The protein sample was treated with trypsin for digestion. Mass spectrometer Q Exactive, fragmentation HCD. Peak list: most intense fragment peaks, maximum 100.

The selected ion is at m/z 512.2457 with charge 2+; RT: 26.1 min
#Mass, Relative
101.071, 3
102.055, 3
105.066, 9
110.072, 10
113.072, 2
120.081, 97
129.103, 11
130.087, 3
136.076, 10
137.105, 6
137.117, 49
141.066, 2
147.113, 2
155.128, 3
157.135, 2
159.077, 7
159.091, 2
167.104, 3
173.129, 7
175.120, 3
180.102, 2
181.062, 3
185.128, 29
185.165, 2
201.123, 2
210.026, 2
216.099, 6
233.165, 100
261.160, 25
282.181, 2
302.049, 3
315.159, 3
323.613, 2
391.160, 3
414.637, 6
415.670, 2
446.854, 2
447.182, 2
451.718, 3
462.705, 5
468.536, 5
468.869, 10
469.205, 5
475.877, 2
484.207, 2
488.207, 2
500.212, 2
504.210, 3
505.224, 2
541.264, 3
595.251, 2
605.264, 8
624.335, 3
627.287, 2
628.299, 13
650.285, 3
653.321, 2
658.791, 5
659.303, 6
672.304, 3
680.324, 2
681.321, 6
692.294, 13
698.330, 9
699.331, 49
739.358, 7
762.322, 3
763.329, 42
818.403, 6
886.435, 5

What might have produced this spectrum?
#1 FIASTGM(ox)DR(+10) [99%]

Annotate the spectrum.
120.081 imm. F; 141.066 int(AS-H2O); 159.077 int(AS); 185.128 y1+; 233.165 a2+; 261.160 b2+; 447.182 y3+; 504.210 y4+; 541.264 y5-CH4SO+; 605.264 y5+; 692.294 y6+; 699.331 y7-CH4SO+; 763.329 y7+

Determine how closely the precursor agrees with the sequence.
The calculated m/z is 512.2438, so the error is +3.7 ppm.

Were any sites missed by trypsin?
No missed cleavages.

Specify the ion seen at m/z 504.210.
Peak at m/z 504.210, assigned y4+: the last 4 residues (GMDR), charge 1+.

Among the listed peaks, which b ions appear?
b2.